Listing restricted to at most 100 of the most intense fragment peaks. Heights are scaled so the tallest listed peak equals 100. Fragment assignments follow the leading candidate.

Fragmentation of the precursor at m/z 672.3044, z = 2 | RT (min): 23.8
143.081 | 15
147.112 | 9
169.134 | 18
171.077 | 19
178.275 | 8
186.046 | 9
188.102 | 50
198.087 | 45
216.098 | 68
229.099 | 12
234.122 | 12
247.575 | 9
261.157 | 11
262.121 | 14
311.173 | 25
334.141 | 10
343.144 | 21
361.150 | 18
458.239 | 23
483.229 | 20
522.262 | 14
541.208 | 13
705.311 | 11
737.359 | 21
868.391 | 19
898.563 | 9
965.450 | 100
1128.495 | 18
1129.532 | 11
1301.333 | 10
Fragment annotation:
147.112 → y1
188.102 → a2
198.087 → b2-H2O
216.098 → b2
229.099 → int(PM)
234.122 → int(NF-CO)
261.157 → y2
262.121 → int(NF)
343.144 → int(PMN)
361.150 → b3-H2O
483.229 → y8 2+
522.262 → y4
737.359 → y6
868.391 → y7
965.450 → y8
1128.495 → y9
Candidates:
#1 NTYPMNTNFNK [99%]
PTMs: none | Chemical formula: C58H86N16O19S | Mass error: -2.5 ppm | Backbone bonds with an ion: 7 of 10 | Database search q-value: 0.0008 | Order not fixed by the main ion series: N1-T2, N6-T7, N8-F9

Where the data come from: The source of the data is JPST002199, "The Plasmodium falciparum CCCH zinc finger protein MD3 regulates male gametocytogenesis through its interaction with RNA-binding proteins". BioID proximity labelling in gametocytes, streptavidin enrichment of biotinylated proteins, then LC-MS/MS proteomics. Conditions of this sample: organism: Plasmodium falciparum. enzyme=trypsin. The experiment used HCD for fragmentation.